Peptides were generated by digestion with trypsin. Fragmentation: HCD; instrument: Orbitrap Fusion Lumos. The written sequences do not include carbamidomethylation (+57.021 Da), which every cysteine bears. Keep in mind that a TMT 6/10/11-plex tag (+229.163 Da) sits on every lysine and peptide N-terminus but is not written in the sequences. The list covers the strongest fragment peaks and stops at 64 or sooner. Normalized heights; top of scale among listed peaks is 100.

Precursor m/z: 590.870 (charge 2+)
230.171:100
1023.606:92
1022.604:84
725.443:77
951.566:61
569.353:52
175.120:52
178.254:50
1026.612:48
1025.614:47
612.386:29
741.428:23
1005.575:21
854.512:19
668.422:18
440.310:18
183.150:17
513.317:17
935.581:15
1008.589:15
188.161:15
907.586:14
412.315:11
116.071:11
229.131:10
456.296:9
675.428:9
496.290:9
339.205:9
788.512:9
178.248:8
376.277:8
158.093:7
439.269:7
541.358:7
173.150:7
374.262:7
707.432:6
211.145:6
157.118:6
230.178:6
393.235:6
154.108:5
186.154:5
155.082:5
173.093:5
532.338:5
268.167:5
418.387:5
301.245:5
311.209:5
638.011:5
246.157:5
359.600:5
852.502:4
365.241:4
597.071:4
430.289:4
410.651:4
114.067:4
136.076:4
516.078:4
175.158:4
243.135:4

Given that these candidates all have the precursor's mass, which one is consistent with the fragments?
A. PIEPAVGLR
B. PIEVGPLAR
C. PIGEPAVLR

Result: B, PIEVGPLAR.

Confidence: 99%
Peaks accounted for: y1-NH3 (158.093), y1 (175.120), y2-NH3 (229.131), intact tag (230.171), y2 (246.157), internal-GPL (268.167), internal-GPLA (339.205), a2 (412.315), y4-NH3 (439.269), b2 (440.310), y4 (456.296), y5-NH3 (496.290), y5 (513.317), a3 (541.358), b3 (569.353), y6 (612.386), b4 (668.422), b5-H2O (707.432), b5 (725.443), y7 (741.428), y8 (854.512), a7 (907.586), b7 (935.581)